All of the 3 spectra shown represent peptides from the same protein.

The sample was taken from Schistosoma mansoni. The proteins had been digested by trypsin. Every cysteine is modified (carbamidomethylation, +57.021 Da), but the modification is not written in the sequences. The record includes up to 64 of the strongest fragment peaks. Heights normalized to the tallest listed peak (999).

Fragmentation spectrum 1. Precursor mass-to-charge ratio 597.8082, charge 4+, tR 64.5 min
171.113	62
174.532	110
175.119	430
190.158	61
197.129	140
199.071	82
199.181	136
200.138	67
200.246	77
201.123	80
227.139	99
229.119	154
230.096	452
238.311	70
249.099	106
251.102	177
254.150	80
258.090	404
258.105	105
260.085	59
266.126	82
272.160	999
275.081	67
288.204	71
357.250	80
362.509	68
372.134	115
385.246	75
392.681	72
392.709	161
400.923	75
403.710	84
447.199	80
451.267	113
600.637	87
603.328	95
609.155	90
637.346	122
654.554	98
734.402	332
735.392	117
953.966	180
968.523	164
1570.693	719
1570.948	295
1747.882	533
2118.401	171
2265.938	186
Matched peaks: 175.12 [y1]; 288.20 [y2]; 451.27 [y3]; 637.35 [y4]; 734.40 [y5]; 968.52 [y7]; 735.39 [y11^2+]; 953.97 [y14^2+]; 272.16 [b3]; 385.25 [b4]; 254.15 [b3-18]; 357.25 [a4]; 372.13 [int PCN]
What it could be:
* TGLIPCNYITMRPHPWYIR | 99%

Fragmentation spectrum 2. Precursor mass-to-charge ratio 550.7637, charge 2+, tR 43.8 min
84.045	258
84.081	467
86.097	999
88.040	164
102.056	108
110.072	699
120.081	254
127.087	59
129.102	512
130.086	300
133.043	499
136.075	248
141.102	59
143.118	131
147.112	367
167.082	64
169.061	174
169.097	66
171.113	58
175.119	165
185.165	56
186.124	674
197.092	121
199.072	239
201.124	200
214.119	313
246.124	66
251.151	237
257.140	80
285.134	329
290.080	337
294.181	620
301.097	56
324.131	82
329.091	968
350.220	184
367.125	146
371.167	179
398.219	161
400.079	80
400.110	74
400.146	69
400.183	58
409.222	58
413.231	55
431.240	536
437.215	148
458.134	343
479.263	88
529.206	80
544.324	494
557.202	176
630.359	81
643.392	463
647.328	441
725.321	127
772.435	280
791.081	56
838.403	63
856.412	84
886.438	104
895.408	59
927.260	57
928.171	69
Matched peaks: 147.11 [y1]; 294.18 [y2]; 431.24 [y3]; 544.32 [y4]; 643.39 [y5]; 772.44 [y6]; 169.06 [b2]; 329.09 [b3]; 458.13 [b4]; 557.20 [b5]; 129.10 [y1-18]; 130.09 [y1-17]; 413.23 [y3-18]; 84.05 [a1]; 301.10 [a3]; 529.21 [a5]; 251.15 [int LH]; 257.14 [int HF-28]; 285.13 [int HF]; 290.08 [int CE]; 350.22 [int VLH]; 398.22 [int LHF]; 479.26 [int EVLH]; 84.08 [Imm-K-17]; 86.10 [Imm-L/I]; 102.06 [Imm-E]; 110.07 [Imm-H]; 120.08 [Imm-F]; 133.04 [Imm-C(cam)]
What it could be:
* [Gln->pyro-Glu]-QGCEVLHFK | 99%

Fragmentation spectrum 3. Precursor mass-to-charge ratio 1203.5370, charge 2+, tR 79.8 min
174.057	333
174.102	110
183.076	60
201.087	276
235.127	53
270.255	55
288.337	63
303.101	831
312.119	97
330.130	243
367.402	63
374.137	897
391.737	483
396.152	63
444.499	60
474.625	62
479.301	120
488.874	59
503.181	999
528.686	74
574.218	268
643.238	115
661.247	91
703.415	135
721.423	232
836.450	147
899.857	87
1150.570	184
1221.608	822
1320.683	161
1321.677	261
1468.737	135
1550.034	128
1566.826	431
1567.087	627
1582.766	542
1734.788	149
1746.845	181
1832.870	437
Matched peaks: 479.30 [y4]; 721.42 [y6]; 836.45 [y7]; 1150.57 [y10]; 1221.61 [y11]; 1320.68 [y12]; 1582.77 [y14]; 1832.87 [y16]; 174.06 [b1]; 303.10 [b2]; 374.14 [b3]; 503.18 [b4]; 574.22 [b5]; 661.25 [b6]; 703.42 [y6-18]; 643.24 [b6-18]; 183.08 [int EA-18]; 201.09 [int EA]; 312.12 [int EAE-18]; 330.13 [int EAE]; 1321.68 [y12 M+1]
What it could be:
* [Acetyl]-MEAEASYDFVANAEDELGFKK | 90%

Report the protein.
Growth factor receptor-bound protein, putative (G4M1G7).

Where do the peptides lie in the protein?
MEAEASYDFVANAEDELGFKK (1-21), TGLIPCNYITMRPHPWYIR (45-63), QGCEVLHFK (109-117).

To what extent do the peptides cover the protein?
That is 49 of 234 residues, so 21%.